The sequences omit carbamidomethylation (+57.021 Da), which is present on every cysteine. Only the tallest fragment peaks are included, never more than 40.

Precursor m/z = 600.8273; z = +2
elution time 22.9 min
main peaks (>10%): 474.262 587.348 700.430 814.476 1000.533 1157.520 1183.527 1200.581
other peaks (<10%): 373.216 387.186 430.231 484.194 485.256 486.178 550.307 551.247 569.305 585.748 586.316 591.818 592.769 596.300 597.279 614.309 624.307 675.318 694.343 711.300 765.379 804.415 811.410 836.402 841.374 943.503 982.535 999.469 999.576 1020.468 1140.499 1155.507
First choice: TVGENLLTPTR (99%)
Mods: none | Calculated monoisotopic mass: 1199.6510 Da | Mass error: -9.1 ppm | Matched intensity: 55% | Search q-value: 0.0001 | Source protein: Homoserine kinase (PDIGIT_LOCUS7886, A0A9W4UHJ0) | Neutral mass: 1199.640 Da
Interpreted peaks:
  373.216 y3
  387.186 b4
  474.262 y4
  484.194 b5-NH3
  550.307 y10++
  586.316 a6
  587.348 y5
  591.818 p-H2O++
  596.300 b6-H2O
  597.279 b6-NH3
  614.309 b6
  700.430 y6
  811.410 b8-NH3
  814.476 y7
  943.503 y8
  982.535 y9-H2O
  1000.533 y9

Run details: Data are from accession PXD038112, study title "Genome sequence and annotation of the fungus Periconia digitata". Biological source: Periconia digitata. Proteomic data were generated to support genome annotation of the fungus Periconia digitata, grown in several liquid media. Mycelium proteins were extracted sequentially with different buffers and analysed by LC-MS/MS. Sample details: strain: Y3 (CNCM I-4278); material: mycelium. Digestion protease: trypsin. MS instrument: timsTOF Pro.